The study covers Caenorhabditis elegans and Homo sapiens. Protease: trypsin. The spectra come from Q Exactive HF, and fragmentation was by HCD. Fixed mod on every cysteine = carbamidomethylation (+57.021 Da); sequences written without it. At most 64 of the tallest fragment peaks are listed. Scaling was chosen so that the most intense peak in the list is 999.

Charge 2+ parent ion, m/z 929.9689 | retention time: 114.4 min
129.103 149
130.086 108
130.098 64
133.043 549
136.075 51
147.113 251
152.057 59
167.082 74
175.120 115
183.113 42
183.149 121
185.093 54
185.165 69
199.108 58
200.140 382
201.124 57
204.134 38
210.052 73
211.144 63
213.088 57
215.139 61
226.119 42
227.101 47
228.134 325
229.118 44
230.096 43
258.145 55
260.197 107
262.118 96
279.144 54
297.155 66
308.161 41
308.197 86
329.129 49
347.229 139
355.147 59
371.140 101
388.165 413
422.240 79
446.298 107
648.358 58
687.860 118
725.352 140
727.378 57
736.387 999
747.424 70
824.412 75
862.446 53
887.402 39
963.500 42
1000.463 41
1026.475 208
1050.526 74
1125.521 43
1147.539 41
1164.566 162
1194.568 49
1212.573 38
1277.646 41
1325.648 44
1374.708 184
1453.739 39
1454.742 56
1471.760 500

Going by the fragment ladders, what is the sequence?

The precursor ion at m/z 929.9689 carries charge 2+, so its neutral mass is 1857.923 Da.

y ladder (C-terminus first), start = water + proton (19.018):
y1 147.113: +128.095 = K
y2 260.197: +113.084 = L/I
y3 347.229: +87.032 = S
y4 446.298: +99.069 = V
y6 648.358: +202.060 = a gap consistent with A + M, or D + S
y7 747.424: +99.066 = V
y8 862.446: +115.022 = D
y9 963.500: +101.054 = T
y10 1050.526: +87.026 = S
y11 1164.566: +114.040 = N
y12 1277.646: +113.080 = L/I
y13 1374.708: +97.062 = P
y14 1471.760: +97.052 = P
Mass difference, last y ion to MH+: 387.17 = a gap (residues unknown)

In the b series, reading runs from the N-terminus and begins at a proton (1.007):
b2 228.134: +227.127 = a gap consistent with A + R, or L/I + N, or Q + V
b3 388.165: +160.031 = C(+57.02)

These steps get as far as [gap 227.127]CPPLNSTDV[gap 202.060]VSLK, leaving the gaps open. I and L are not distinguished.

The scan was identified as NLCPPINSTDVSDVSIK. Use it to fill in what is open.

227.127 Da is NL, whose residues add up to 227.127.
202.060 Da is SD, whose residues add up to 202.059.
Calculated mass 1857.914 Da; observed 1857.923 Da.

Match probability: 0.99
Fragment matches: 147.113 = y_1, 260.197 = y_2, 347.229 = y_3, 446.298 = y_4, 648.358 = y_6, 747.424 = y_7, 862.446 = y_8, 963.500 = y_9, 1050.526 = y_10, 1164.566 = y_11, 1277.646 = y_12, 1374.708 = y_13, 687.860 = y_13++, 1471.760 = y_14, 736.387 = y_14++, 228.134 = b_2, 388.165 = b_3, 129.103 = y_1-H2O, 130.086 = y_1-NH3, 1147.539 = y_11-NH3, 1453.739 = y_14-H2O, 1454.742 = y_14-NH3, 727.378 = y_14-H2O++, 371.140 = b_3-NH3, 200.140 = a_2, 183.113 = internal-SI-H2O, 183.149 = internal-PI-CO, 201.124 = internal-SI, 211.144 = internal-PI, 308.197 = internal-PPI, 422.240 = internal-PPIN, 133.043 = Imm-C(cam)